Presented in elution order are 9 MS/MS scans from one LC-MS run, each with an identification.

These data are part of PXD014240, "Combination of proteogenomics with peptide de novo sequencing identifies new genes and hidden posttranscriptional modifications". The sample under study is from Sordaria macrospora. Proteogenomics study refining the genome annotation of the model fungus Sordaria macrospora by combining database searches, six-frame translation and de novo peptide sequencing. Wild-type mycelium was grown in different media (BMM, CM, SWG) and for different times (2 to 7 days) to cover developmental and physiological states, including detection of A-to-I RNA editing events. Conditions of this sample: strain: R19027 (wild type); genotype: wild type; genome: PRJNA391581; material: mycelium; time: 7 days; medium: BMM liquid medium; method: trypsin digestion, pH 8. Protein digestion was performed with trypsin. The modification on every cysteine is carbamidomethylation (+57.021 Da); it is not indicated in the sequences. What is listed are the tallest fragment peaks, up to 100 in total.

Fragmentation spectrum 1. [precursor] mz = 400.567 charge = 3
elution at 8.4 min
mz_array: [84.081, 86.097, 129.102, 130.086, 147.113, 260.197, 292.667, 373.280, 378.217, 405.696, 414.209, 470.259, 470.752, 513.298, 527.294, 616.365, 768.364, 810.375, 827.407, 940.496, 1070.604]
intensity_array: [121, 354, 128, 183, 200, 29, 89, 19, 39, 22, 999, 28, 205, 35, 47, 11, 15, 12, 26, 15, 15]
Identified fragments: y1 147.11, y2 260.20, y3 373.28, y6 616.37, b5++ 292.67, b8 827.41, b8++ 414.21, b9 940.50, b9++ 470.75, b10++ 527.29, y1-H2O 129.10, y1-NH3 130.09, b8-NH3++ 405.70, imm. K-NH3 84.08, imm. L/I 86.10
Best match: RRVGDGADIIK
Chance of being right: 90%

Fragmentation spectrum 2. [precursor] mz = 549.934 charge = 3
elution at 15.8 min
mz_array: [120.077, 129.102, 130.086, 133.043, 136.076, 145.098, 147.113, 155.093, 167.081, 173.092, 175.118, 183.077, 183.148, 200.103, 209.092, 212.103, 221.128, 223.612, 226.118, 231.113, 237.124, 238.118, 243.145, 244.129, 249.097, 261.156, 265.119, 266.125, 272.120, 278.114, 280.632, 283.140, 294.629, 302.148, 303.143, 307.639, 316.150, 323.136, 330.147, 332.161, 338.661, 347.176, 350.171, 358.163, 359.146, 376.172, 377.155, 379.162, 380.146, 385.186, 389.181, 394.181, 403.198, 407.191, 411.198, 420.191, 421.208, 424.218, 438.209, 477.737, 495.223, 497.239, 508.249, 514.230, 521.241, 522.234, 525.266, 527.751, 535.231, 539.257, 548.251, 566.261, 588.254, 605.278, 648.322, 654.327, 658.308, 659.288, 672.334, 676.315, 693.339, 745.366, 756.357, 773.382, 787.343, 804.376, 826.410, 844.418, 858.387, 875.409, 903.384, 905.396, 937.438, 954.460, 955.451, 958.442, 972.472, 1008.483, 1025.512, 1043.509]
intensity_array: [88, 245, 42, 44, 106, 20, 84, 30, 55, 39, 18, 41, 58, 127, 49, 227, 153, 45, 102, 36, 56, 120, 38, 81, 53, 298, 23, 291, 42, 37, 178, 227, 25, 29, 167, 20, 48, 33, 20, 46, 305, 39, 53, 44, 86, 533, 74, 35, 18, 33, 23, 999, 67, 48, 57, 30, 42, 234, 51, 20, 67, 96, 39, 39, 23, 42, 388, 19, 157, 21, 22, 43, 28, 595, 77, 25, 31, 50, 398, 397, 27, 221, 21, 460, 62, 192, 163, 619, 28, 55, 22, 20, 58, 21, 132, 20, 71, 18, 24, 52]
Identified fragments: y1 147.11, y2 261.16, y3 424.22, y4 525.27, y5 672.33, y6 773.38, y7 844.42, y8 972.47, y9 1043.51, b2 266.13, b3 394.18, b5 605.28, b5++ 303.14, b6 676.32, b6++ 338.66, b7 804.38, b8 875.41, b8++ 438.21, y1-H2O 129.10, y1-NH3 130.09, y2-H2O 243.15, y2-NH3 244.13, y3-NH3 407.19, y5-H2O 654.33, y6-NH3 756.36, y7-H2O 826.41, y8-H2O 954.46, y8-NH3 955.45, y8-H2O++ 477.74, y9-H2O 1025.51, b2-NH3 249.10, b3-H2O 376.17, b3-NH3 377.16, b5-NH3 588.25, b5-NH3++ 294.63, b6-H2O 658.31, b6-NH3 659.29, b6-NH3++ 330.15, b7-NH3 787.34, b8-NH3 858.39, b9-H2O 958.44, a6 648.32, internal AT-CO 145.10, internal AT 173.09, internal AQ 200.10, internal PN 212.10, internal QP 226.12, internal TY-CO 237.12, internal TY 265.12, internal YN 278.11, internal PNA 283.14, internal TFT-H2O 332.16, internal TFT 350.17, internal TYN 379.16, internal QPNA 411.20, internal ATFT 421.21, imm. Y 136.08
Best match: HQQPNAQATFTYNK
Chance of being right: 99%
Likely interfering peptide: LKEDEQCPICAER, charge 3, m/z 549.92; its peaks: y1 175.12, y4 535.23, y6 745.37, b7 903.38, y7 905.40

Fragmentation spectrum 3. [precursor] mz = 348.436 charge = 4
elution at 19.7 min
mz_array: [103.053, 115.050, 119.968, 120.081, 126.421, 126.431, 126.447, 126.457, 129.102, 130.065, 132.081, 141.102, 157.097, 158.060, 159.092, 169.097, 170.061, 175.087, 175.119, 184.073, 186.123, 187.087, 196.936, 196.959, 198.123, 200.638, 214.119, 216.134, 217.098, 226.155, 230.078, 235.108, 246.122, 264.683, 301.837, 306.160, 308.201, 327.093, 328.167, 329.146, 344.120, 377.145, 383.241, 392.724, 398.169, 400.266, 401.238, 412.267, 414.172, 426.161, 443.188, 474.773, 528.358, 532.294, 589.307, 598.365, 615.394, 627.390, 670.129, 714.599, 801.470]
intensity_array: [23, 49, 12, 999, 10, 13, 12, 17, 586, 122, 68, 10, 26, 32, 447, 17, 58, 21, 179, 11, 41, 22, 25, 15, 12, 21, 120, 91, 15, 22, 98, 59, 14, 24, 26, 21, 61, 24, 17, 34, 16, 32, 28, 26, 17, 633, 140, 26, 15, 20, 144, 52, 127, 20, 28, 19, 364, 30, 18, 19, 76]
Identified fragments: y1 175.12, y3 400.27, y3++ 200.64, y4 528.36, y4++ 264.68, y5 615.39, y5++ 308.20, y6 801.47, y6++ 401.24, y7++ 474.77, y8++ 532.29, y9++ 589.31, b2 115.05, b3 214.12, b4 328.17, b5 443.19, y3-NH3 383.24, y5-NH3 598.37, y6-NH3++ 392.72, b5-NH3 426.16, a3 186.12, internal GV-CO 129.10, internal GV 157.10, internal SK-H2O 198.12, internal SK 216.13, internal KP 226.16, internal ND 230.08, internal VND 329.15, internal NDF 377.15, imm. F 120.08, imm. W 159.09
Best match: GGVNDFWSKPKR
Chance of being right: 99%

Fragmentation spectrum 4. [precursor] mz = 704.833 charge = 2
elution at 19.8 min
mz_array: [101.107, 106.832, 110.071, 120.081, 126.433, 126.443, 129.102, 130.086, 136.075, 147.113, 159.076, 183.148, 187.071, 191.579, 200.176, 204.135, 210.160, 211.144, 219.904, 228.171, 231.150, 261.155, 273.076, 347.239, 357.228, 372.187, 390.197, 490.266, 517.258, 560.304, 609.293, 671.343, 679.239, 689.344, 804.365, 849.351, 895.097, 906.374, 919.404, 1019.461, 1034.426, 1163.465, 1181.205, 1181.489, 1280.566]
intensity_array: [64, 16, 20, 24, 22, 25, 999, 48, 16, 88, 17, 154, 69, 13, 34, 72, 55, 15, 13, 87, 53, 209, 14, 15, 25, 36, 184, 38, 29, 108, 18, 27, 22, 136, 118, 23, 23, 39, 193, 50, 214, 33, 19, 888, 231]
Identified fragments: y1 147.11, y2 204.14, y3 261.16, y4 390.20, y6 560.30, y7 689.34, y8 804.37, y9 919.40, y10 1034.43, y11 1181.49, y12 1280.57, b2 228.17, b4 490.27, b7 849.35, b8 906.37, b9 1019.46, y1-H2O 129.10, y1-NH3 130.09, y4-H2O 372.19, y7-H2O 671.34, y11-H2O 1163.47, b2-H2O 210.16, b2-NH3 211.14, b3-H2O 357.23, a1 101.11, a2 200.18, a3 347.24, internal EG-CO 159.08, internal EG 187.07, imm. F 120.08
Best match: KVFDDDEGIEGGK
Chance of being right: 99%

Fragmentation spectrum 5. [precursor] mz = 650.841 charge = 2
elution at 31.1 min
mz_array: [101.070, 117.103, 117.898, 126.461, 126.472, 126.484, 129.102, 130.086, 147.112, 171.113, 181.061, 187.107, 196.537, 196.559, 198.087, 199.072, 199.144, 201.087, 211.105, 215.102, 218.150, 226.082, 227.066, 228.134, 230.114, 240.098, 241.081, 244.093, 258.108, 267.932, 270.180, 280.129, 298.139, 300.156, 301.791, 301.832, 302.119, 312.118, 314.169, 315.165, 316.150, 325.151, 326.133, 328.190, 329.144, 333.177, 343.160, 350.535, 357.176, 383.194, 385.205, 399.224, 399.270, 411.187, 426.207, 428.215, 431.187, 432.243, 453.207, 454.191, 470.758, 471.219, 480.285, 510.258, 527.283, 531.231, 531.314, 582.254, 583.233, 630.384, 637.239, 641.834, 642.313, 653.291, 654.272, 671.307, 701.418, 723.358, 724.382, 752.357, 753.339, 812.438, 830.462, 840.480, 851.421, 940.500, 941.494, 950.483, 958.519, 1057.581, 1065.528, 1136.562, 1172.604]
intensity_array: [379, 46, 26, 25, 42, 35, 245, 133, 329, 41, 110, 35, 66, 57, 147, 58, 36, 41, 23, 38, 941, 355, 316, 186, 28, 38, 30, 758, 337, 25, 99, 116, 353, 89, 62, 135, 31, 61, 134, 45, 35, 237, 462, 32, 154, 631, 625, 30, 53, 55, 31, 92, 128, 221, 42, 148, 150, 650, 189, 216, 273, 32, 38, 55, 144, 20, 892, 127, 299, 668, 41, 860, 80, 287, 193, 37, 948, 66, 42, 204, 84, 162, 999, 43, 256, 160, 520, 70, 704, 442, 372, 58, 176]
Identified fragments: y1 147.11, y2 218.15, y3 333.18, y4 432.24, y5 531.31, y6 630.38, y7 701.42, y8 830.46, y9 958.52, y10 1057.58, y11 1172.60, b2 244.09, b3 343.16, b4 471.22, y1-H2O 129.10, y1-NH3 130.09, y3-NH3 316.15, y9-H2O 940.50, y9-NH3 941.49, y9-H2O++ 470.76, b2-H2O 226.08, b2-NH3 227.07, b3-H2O 325.15, b3-NH3 326.13, b4-H2O 453.21, b4-NH3 454.19, b5-H2O 582.25, b5-NH3 583.23, b6-H2O 653.29, b6-NH3 654.27, b7-H2O 752.36, b7-NH3 753.34, b8-H2O 851.42, b10-H2O 1065.53, b11-H2O 1136.56, a1 101.07, a3 315.17, prec-H2O++ 641.83, internal AV 171.11, internal DV-CO 187.11, internal VV 199.14, internal EA 201.09, internal DV 215.10, internal VQ 228.13, internal QE-CO 230.11, internal QE-H2O 240.10, internal QE 258.11, internal AVV 270.18, internal EAV 300.16, internal VVD 314.17, internal QEA 329.14, internal VQE 357.18, internal VVDA 385.21, internal EAVV 399.22, internal VQEA 428.22
Best match: QDVQEAVVVDAK
Chance of being right: 99%

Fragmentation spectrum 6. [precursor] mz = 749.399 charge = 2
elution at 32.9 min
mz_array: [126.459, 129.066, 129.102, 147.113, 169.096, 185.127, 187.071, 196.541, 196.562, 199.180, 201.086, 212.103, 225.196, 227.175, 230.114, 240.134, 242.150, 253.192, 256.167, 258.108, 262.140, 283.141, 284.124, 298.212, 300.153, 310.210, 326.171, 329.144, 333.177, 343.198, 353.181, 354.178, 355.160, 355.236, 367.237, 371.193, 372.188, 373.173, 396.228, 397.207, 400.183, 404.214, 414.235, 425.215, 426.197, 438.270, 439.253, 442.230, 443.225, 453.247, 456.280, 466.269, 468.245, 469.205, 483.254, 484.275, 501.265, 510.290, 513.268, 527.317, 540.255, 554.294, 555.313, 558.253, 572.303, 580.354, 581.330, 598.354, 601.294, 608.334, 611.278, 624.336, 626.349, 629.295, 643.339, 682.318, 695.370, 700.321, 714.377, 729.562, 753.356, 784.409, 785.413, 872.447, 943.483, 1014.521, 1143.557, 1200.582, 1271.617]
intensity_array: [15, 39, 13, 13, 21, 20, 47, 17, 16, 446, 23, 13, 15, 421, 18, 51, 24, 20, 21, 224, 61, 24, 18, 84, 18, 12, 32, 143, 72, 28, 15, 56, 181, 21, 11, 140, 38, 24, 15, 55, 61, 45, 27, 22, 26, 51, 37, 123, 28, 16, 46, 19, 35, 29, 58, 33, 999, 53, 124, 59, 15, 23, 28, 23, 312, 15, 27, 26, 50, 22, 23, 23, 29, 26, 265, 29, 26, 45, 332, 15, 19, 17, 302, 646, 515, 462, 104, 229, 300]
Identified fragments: y1 147.11, y2 262.14, y3 333.18, y4 404.21, y5 501.27, y6 572.30, y7 643.34, y8 714.38, y9 785.41, y10 872.45, y11 943.48, y12 1014.52, y13 1143.56, y14 1200.58, y15 1271.62, b2 227.18, b3 298.21, b4 355.24, b5 484.28, b6 555.31, b7 626.35, y1-H2O 129.10, y5-H2O 483.25, y6-H2O 554.29, b5-H2O 466.27, b7-H2O 608.33, b8-H2O 695.37, a2 199.18, a5 456.28, a6 527.32, a7 598.35, internal AG 129.07, internal AP 169.10, internal LA 185.13, internal GE 187.07, internal EA 201.09, internal AAS-H2O 212.10, internal AAS 230.11, internal AAP 240.13, internal LAG 242.15, internal AGE 258.11, internal AGEA 329.14, internal PAAD 355.16, internal LAGE 371.19
Best match: LLAGEAASAAAAPAADK
Chance of being right: 99%

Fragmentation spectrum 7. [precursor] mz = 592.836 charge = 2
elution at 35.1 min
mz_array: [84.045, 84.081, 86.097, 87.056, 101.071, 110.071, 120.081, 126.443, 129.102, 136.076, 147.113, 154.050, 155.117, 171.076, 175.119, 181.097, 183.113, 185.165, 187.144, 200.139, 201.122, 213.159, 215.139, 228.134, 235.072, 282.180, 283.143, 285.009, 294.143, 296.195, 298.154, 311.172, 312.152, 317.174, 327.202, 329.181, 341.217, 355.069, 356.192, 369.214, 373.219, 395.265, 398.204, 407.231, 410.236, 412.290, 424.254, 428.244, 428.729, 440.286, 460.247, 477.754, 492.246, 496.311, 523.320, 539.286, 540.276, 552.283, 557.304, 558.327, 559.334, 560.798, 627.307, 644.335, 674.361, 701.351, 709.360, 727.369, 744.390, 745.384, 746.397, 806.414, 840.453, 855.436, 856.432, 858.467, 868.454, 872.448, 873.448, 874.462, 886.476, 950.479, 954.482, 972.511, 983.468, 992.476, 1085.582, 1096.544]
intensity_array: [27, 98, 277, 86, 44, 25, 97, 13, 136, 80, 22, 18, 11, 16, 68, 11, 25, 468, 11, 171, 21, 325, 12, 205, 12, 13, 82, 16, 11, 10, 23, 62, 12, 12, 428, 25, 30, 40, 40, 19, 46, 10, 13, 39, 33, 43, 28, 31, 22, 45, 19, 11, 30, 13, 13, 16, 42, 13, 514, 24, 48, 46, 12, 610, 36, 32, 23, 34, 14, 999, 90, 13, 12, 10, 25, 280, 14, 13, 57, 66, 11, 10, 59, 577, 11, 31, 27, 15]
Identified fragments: y1 175.12, y3 373.22, y4 460.25, y5 557.30, y6 644.34, y7 745.38, y8 858.47, y9 972.51, b2 213.16, b3 327.20, b4 440.29, y3-NH3 356.19, y5-NH3 540.28, y6-NH3 627.31, y7-H2O 727.37, y8-H2O 840.45, y9-H2O++ 477.75, b5-H2O 523.32, a2 185.17, a4 412.29, internal LT-CO 187.14, internal LN-CO 200.14, internal LT 215.14, internal LN 228.13, internal NLT-H2O 311.17, internal NLT 329.18, internal LNL 341.22, imm. L/I 86.10, imm. N 87.06
Best match: VLNLTSPSPTR
Chance of being right: 99%

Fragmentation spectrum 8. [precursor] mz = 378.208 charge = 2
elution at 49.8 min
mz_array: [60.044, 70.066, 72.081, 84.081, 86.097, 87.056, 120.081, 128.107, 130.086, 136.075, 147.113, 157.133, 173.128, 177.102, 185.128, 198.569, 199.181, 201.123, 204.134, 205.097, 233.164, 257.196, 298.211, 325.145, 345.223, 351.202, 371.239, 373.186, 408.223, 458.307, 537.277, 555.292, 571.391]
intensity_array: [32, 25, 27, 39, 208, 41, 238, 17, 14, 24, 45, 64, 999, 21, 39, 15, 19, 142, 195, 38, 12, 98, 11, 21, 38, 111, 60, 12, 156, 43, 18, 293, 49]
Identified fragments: y1 147.11, y2 204.13, y3 351.20, y4 408.22, y5 555.29, b2 201.12, y1-NH3 130.09, a1 60.04, a2 173.13, internal FG-CO 177.10, internal FG 205.10, imm. K-NH3 84.08, imm. L/I 86.10, imm. F 120.08
Best match: SLFGFGK
Chance of being right: 99%

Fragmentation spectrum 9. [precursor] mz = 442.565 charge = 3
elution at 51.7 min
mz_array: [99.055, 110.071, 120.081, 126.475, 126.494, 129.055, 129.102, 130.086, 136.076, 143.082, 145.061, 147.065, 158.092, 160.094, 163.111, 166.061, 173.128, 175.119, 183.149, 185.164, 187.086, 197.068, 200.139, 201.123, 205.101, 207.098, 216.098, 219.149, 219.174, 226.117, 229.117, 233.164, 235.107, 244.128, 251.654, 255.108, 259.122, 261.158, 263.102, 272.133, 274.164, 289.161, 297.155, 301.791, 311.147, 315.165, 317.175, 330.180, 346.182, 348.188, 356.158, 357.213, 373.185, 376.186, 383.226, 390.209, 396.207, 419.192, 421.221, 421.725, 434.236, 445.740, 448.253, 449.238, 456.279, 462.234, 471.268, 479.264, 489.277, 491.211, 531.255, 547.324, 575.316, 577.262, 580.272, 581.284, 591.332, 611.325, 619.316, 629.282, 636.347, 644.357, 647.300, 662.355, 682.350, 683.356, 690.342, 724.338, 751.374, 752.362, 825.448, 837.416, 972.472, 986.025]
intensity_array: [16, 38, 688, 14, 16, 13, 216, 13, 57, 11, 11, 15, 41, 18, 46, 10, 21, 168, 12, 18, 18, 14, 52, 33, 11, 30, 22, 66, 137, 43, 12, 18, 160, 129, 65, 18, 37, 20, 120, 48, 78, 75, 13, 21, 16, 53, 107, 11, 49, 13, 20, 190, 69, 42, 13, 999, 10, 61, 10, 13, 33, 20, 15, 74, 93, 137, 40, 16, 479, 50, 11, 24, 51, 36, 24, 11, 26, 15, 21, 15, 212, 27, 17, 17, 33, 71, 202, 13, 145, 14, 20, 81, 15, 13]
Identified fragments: y1 175.12, y2 289.16, y3 390.21, y4 489.28, y5 636.35, y6 751.37, y6++ 376.19, b2 200.14, b3 315.17, b4 462.23, b5 575.32, b6 690.34, b7 837.42, y1-NH3 158.09, y2-NH3 272.13, y3-NH3 373.19, y4-H2O 471.27, y5-NH3 619.32, b3-H2O 297.16, a4 434.24, a5 547.32, internal VT-CO 173.13, internal VT 201.12, internal TN 216.10, internal ID 229.12, internal FI-CO 233.16, internal DF-CO 235.11, internal KD 244.13, internal FI 261.16, internal DF 263.10, internal DFID 491.21, imm. F 120.08
Best match: AKDFIDFVTNR
Chance of being right: 99%